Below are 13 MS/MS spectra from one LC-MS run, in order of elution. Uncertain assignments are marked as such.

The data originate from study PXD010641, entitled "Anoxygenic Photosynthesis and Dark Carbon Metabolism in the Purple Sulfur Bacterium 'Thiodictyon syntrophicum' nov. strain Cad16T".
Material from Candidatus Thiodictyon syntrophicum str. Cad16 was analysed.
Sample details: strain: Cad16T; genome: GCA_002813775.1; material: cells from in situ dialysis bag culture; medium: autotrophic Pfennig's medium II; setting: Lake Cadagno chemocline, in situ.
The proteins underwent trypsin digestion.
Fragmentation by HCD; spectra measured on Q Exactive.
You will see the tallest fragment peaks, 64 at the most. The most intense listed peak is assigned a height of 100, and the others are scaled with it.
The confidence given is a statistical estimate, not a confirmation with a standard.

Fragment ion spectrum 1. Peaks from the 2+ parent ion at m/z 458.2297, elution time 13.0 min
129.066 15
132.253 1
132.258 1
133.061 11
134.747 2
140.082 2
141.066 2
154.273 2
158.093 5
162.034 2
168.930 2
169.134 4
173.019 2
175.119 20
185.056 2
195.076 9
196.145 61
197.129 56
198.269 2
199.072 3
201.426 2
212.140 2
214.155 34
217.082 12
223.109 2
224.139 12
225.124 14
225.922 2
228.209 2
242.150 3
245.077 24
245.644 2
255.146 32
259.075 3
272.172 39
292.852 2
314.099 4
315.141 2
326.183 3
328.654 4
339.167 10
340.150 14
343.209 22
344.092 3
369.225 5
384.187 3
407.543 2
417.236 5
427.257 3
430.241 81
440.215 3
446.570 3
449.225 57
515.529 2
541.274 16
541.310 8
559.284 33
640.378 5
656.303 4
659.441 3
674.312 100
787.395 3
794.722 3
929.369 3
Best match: QIDESAPR
Confidence in the match: 99%
Other contenders: none close
Modified residues: none | Error: -1.0 ppm | Explained intensity: 69% | Organism: Candidatus Thiodictyon | Observed mass: 914.445 Da | Stretches of unproven order: none
Peak annotations: y1-NH3 at 158.093, y1 at 175.119, internal ES-H2O at 199.072, a2 at 214.155, internal ES at 217.082, b2-H2O at 224.139, b2-NH3 at 225.124, b2 at 242.150, internal DE at 245.077, y2-NH3 at 255.146, y2 at 272.172, y3-NH3 at 326.183, y6-H2O 2+ at 328.654, b3-H2O at 339.167, b3-NH3 at 340.150, y3 at 343.209, y4 at 430.241, precursor-H2O 2+ at 449.225, y5-H2O at 541.274, y5 at 559.284, y6-H2O at 656.303, y6 at 674.312, y7 at 787.395

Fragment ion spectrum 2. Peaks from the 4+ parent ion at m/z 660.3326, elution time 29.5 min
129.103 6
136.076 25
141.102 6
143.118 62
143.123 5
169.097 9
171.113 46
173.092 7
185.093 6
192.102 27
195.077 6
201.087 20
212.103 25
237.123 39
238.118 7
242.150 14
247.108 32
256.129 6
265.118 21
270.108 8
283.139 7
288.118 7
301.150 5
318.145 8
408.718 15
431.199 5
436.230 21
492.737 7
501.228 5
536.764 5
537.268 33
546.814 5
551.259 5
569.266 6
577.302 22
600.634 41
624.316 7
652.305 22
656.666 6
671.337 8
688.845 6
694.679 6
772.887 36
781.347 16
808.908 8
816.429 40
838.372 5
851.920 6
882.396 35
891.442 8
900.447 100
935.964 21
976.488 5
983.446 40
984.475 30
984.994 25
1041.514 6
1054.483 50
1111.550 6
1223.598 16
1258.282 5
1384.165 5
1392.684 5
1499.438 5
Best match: AVAESVNPAPSAPAHQSAHPAAPTMTK
Confidence in the match: 90%
Other contenders: none close
Modified residues: none | Error: +1.7 ppm | Explained intensity: 52% | Organism: Candidatus Thiodictyon | Observed mass: 2637.301 Da | Stretches of unproven order: A1-V2, E4-V6, S11-A12, P13-A14, H15-Q16, S17-H19, P20-A22, P23-K27
Peak annotations: y1-H2O at 129.103, internal PA-CO at 141.102, a2 at 143.118, internal PA at 169.097, b2 at 171.113, internal AE-CO at 173.092, internal PS at 185.093, internal AE at 201.087, internal NP at 212.103, internal APS-H2O at 238.118, b3 at 242.150, internal APS at 256.129, internal AES-H2O at 270.108, internal NPA at 283.139, internal AES at 288.118, internal SVN at 301.150, y8 2+ at 408.718, internal PTMT at 431.199, y5 at 577.302, y18 3+ at 600.634, y19 3+ at 624.316, y20 3+ at 656.666, b7 at 671.337, y13 2+ at 688.845, y21 3+ at 694.679, y15 2+ at 772.887, y8 at 816.429, y17 2+ at 851.920, y18-H2O 2+ at 891.442, y18 2+ at 900.447, y19 2+ at 935.964, y21 2+ at 1041.514, y11 at 1111.550

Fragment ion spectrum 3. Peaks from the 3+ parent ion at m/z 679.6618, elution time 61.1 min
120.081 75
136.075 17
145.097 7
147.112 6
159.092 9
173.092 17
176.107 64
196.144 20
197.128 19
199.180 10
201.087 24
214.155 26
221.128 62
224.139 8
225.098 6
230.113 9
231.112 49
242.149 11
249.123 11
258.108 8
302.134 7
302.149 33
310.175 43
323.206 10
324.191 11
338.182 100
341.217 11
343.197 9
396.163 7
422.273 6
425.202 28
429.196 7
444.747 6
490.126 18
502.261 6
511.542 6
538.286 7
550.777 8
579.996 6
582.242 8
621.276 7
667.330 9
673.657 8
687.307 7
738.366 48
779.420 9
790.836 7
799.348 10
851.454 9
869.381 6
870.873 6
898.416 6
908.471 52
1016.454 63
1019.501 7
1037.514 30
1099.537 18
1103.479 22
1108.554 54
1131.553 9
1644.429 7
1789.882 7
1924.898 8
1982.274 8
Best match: QLVVWGNHSPTMYADYR
Confidence in the match: 90%
Other contenders: none close
Modified residues: none | Error: +3.0 ppm | Explained intensity: 29% | Organism: Candidatus Thiodictyon | Observed mass: 2035.964 Da | Stretches of unproven order: Q1-L2, W5-H8, P10-M12, Y13-D15, Y16-R17
Peak annotations: imm(Y) at 136.075, imm(W) at 159.092, a2 at 214.155, b2-H2O at 224.139, b2 at 242.149, b3-H2O at 323.206, b3-NH3 at 324.191, y2 at 338.182, b3 at 341.217, internal GNHS at 396.163, b4-H2O at 422.273, b9-H2O 2+ at 502.261, precursor-H2O 3+ at 673.657, y5 at 687.307, b7-H2O at 779.420, y13-NH3 2+ at 790.836, y13 2+ at 799.348, y15 2+ at 898.416, y8 at 1016.454, y9 at 1103.479
Another precursor seems to contribute: FTAEGIAEIDYK (2+, m/z 678.84): y1 at 147.112, b2 at 249.123, y2 at 310.175, y3 at 425.202, y4 at 538.286, y5 at 667.330, y6 at 738.366, y7 at 851.454, y8 at 908.471, y9 at 1037.514, y10 at 1108.554

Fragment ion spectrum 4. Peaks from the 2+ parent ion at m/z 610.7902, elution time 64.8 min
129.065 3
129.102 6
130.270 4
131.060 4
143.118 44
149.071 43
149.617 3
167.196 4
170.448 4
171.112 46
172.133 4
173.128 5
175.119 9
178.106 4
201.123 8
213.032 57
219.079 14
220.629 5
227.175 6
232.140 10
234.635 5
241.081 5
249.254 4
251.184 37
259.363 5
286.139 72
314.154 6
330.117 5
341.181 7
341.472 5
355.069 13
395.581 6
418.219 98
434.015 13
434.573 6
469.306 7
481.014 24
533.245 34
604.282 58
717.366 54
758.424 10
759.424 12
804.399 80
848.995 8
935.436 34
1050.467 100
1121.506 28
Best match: VADMSLADWGR
Confidence in the match: 99%
Other contenders: none close
Modified residues: none | Error: +0.2 ppm | Explained intensity: 68% | Organism: Candidatus Thiodictyon | Observed mass: 1219.566 Da | Stretches of unproven order: none
Peak annotations: a2 at 143.118, b2 at 171.112, internal SL-CO at 173.128, y1 at 175.119, internal SL at 201.123, internal MS at 219.079, y2 at 232.140, b3 at 286.139, y3 at 418.219, y4 at 533.245, y5 at 604.282, y6 at 717.366, y7 at 804.399, y8 at 935.436, y9 at 1050.467, y10 at 1121.506

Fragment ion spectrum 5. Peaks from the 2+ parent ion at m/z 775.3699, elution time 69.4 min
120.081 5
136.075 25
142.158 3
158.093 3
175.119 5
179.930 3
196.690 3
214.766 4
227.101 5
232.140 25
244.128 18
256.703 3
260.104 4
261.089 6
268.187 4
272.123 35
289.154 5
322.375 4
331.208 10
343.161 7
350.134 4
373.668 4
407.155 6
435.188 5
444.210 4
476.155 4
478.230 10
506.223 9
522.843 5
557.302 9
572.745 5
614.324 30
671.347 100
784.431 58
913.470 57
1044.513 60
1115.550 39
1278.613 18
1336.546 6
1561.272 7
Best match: DGVYAMELGGPEVGR
Confidence in the match: 99%
Other contenders: none close
Modified residues: none | Error: +0.6 ppm | Explained intensity: 85% | Organism: Candidatus Thiodictyon | Observed mass: 1548.725 Da | Stretches of unproven order: D1-V3, P11-E12
Peak annotations: imm(Y) at 136.075, y1-NH3 at 158.093, y1 at 175.119, internal PE at 227.101, y2 at 232.140, a3 at 244.128, internal ME at 261.089, b3 at 272.123, y3 at 331.208, b4 at 435.188, a5 at 478.230, b5 at 506.223, y5 at 557.302, y6 at 614.324, y7 at 671.347, y8 at 784.431, y9 at 913.470, y10 at 1044.513, y11 at 1115.550, y12 at 1278.613

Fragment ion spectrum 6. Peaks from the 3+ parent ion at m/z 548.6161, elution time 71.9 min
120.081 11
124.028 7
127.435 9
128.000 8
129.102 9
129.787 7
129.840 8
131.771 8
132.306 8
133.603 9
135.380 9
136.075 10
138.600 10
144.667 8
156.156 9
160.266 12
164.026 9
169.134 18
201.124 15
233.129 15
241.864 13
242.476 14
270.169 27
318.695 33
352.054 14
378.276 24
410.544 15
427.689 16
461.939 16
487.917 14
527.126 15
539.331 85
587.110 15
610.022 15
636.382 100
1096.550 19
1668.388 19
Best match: DIWHMEPVPPAPVR
Confidence in the match: 60%
Other contenders: none close
Observed mass: 1642.826 Da
Peak annotations: a2 at 201.124, y5 2+ at 270.169, y6 2+ at 318.695, y5 at 539.331, y6 at 636.382

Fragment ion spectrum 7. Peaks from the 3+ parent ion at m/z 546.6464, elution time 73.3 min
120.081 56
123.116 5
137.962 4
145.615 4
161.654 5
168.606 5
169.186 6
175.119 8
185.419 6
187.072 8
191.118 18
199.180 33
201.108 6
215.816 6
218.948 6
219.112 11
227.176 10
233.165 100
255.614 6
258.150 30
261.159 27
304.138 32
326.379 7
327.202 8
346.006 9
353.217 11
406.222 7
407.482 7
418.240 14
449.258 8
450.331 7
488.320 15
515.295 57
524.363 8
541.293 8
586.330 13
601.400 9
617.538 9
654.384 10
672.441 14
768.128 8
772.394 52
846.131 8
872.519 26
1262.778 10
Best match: LIVVDAAALGEAPGSVR
Confidence in the match: 90%
Other contenders: none close
Modified residues: none | Error: +1.6 ppm | Explained intensity: 32% | Organism: Candidatus Thiodictyon | Observed mass: 1636.917 Da | Stretches of unproven order: V3-L9, G10-E11, G14-V16
Peak annotations: y1 at 175.119, a2 at 199.180, y4-NH3 2+ at 201.108, b2 at 227.176, y5 2+ at 258.150, internal AAAL at 327.202, y4 at 418.240, y5 at 515.295, y6 at 586.330, y8 at 772.394

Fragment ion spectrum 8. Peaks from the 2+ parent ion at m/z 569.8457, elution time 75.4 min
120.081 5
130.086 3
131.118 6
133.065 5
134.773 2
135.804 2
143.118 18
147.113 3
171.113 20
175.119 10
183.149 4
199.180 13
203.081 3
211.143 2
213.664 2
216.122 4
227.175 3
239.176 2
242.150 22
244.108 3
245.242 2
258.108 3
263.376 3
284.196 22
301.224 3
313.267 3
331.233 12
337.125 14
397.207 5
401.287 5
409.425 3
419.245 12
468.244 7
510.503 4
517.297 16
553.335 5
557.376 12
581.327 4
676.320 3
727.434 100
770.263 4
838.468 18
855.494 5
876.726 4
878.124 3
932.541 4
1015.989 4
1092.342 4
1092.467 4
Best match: GLLQPIADALK
Confidence in the match: 99%
Other contenders: none close
Modified residues: none | Error: +1.0 ppm | Explained intensity: 69% | Organism: Candidatus Thiodictyon | Observed mass: 1137.677 Da | Stretches of unproven order: G1-L2, P5-I6, A7-D8, A9-L10
Peak annotations: y1-NH3 at 130.086, a2 at 143.118, y1 at 147.113, b2 at 171.113, internal PI-CO at 183.149, internal LL-CO at 199.180, internal PI at 211.143, internal LL at 227.175, internal LQ at 242.150, internal ADA at 258.108, b3 at 284.196, y3 at 331.233, internal PIAD at 397.207, y8-H2O 2+ at 419.245, internal PIADA at 468.244, y5 at 517.297, internal PIADAL at 581.327, y7 at 727.434, y8-NH3 at 838.468, y8 at 855.494

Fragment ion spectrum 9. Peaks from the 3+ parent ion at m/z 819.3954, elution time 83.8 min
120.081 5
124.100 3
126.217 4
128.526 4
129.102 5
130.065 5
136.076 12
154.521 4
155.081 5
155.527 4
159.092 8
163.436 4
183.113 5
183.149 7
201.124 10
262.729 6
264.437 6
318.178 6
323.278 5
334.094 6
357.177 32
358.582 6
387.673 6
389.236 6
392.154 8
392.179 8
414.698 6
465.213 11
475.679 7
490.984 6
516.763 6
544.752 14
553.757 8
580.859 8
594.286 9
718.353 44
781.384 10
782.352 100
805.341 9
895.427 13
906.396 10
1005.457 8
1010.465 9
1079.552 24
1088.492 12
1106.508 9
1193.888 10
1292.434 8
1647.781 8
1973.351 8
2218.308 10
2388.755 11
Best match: AAGM[Oxidation]TDIETVTVAGLDIPGYM[Oxidation]NGK
Confidence in the match: 90%
Other contenders: none close
Modified residues: oxidation on M4 and oxidation on M21 | Error: +1.3 ppm | Explained intensity: 48% | Organism: Candidatus Thiodictyon | Observed mass: 2455.164 Da | Stretches of unproven order: A1-E8, V12-L15, D16-I17, P18-Y20, N22-K24
Peak annotations: y1-H2O at 129.102, imm(Y) at 136.076, y3 at 318.178, internal AGLD at 357.177, y4 at 465.213, y7-CH4SO at 718.353, y7 at 782.352, b8 at 805.341, b9 at 906.396, b10 at 1005.457, y9 at 1010.465, b11-H2O at 1088.492, b11 at 1106.508

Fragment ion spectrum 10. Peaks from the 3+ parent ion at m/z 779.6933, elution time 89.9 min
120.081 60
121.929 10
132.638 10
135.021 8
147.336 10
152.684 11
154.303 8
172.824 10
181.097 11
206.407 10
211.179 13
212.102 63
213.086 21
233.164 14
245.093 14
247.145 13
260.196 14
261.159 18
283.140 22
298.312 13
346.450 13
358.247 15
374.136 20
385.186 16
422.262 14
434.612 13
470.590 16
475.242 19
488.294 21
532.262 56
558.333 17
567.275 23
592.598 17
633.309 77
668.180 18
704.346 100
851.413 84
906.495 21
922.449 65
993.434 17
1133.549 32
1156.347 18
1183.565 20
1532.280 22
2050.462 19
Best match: M[Oxidation]PEVGIFDSPDPNAFATGWNR
Confidence in the match: 90%
Other contenders: none close
Modified residues: oxidation on M1 | Error: +2.1 ppm | Explained intensity: 63% | Organism: Candidatus Thiodictyon | Observed mass: 2336.058 Da | Stretches of unproven order: M1-P2, V4-D11, P12-N13, W19-R21
Peak annotations: imm(F) at 120.081, b2-CH4SO at 181.097, internal PN at 212.102, internal PD at 213.086, internal IF-CO at 233.164, b2 at 245.093, internal IF at 261.159, internal PNA at 283.140, b3 at 374.136, y3 at 475.242, y4 at 532.262, y10 2+ at 567.275, y5 at 633.309, y6 at 704.346, y7 at 851.413, y8 at 922.449, y10 at 1133.549

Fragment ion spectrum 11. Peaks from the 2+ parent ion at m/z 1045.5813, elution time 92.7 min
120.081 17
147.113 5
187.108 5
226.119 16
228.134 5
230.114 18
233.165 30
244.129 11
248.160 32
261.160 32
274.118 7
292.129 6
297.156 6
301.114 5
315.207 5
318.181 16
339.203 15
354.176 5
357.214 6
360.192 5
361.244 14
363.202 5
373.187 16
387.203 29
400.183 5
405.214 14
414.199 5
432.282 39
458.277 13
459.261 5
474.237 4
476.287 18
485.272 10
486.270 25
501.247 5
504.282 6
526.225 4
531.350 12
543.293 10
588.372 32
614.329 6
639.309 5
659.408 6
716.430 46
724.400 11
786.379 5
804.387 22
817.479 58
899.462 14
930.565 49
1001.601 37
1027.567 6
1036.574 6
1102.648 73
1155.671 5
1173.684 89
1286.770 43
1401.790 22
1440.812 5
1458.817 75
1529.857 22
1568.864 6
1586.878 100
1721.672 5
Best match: LFGSVGAGDIATALTGAGVAITK
Confidence in the match: 99%
Other contenders: none close
Modified residues: none | Error: +2.9 ppm | Explained intensity: 89% | Organism: Candidatus Thiodictyon | Observed mass: 2089.148 Da | Stretches of unproven order: L1-F2
Peak annotations: imm(F) at 120.081, y1 at 147.113, internal SV at 187.108, internal GSV-H2O at 226.119, internal VGA at 228.134, internal TGA at 230.114, a2 at 233.165, internal GSV at 244.129, y2 at 248.160, b2 at 261.160, internal FGS-H2O at 274.118, internal FGS at 292.129, internal GAGD at 301.114, b3 at 318.181, internal IATA at 357.214, y3 at 361.244, b4-H2O at 387.203, b4 at 405.214, y4 at 432.282, a5 at 476.287, b5-H2O at 486.270, b5 at 504.282, y5 at 531.350, b6-H2O at 543.293, y6 at 588.372, b7-H2O at 614.329, y7 at 659.408, y8 at 716.430, b9-H2O at 786.379, b9 at 804.387, y9 at 817.479, b10-H2O at 899.462, y10 at 930.565, y11 at 1001.601, precursor-H2O 2+ at 1036.574, y12 at 1102.648, y13-H2O at 1155.671, y13 at 1173.684, y14 at 1286.770, y15 at 1401.790, y16-H2O at 1440.812, y16 at 1458.817, y17 at 1529.857, y18-H2O at 1568.864, y18 at 1586.878

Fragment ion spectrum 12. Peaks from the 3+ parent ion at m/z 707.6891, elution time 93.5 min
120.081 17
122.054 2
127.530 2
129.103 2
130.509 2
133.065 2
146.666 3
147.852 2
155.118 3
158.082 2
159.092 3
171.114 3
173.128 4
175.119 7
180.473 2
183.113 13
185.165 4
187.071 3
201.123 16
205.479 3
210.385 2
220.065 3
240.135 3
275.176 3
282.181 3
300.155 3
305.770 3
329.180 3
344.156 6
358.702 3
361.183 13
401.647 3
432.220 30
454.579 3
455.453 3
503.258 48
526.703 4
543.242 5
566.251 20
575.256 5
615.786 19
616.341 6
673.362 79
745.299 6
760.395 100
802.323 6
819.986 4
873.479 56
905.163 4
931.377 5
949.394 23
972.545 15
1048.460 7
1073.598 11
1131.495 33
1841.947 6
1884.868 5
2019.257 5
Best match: IGEDQSDGFVTVLSGLAAGER
Confidence in the match: 99%
Other contenders: none close
Modified residues: none | Error: +3.2 ppm | Explained intensity: 80% | Organism: Candidatus Thiodictyon | Observed mass: 2120.045 Da | Stretches of unproven order: I1-G2, D4-Q5, S6-D7, G19-E20
Peak annotations: imm(F) at 120.081, b2 at 171.114, internal VT-CO at 173.128, y1 at 175.119, internal VT-H2O at 183.113, internal GE at 187.071, internal VT at 201.123, b3 at 300.155, internal SGLA at 329.180, y3-NH3 at 344.156, y3 at 361.183, y4 at 432.220, y5 at 503.258, b5 at 543.242, y6 at 616.341, y7 at 673.362, b7 at 745.299, y8 at 760.395, b8 at 802.323, y9 at 873.479, b9-H2O at 931.377, b9 at 949.394, y10 at 972.545, b10 at 1048.460, y11 at 1073.598, b11-H2O at 1131.495

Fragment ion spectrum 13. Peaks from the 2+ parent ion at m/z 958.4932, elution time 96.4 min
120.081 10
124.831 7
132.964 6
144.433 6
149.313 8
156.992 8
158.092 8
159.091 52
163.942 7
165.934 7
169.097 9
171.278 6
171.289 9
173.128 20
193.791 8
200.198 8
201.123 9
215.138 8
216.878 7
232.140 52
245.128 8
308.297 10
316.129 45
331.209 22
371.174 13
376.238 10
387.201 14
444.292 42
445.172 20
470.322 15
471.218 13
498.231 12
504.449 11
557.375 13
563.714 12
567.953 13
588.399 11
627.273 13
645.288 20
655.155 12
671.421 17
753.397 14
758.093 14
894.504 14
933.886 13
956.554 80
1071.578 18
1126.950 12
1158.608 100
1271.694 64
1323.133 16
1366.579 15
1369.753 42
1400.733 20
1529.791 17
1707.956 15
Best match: TVWEEISDGLDNIIVGR
Confidence in the match: 99%
Other contenders: none close
Modified residues: none | Error: +1.6 ppm | Explained intensity: 62% | Organism: Candidatus Thiodictyon | Observed mass: 1914.972 Da | Stretches of unproven order: T1-V2, G9-D11, G16-R17
Peak annotations: y1-NH3 at 158.092, imm(W) at 159.091, a2 at 173.128, b2 at 201.123, y2 at 232.140, internal WE at 316.129, y3 at 331.209, b3 at 387.201, y4 at 444.292, internal WEE at 445.172, b4-H2O at 498.231, y5 at 557.375, b5-H2O at 627.273, b5 at 645.288, y6 at 671.421, y9 at 956.554, y10 at 1071.578, y11 at 1158.608, y12 at 1271.694, y13 at 1400.733, y14 at 1529.791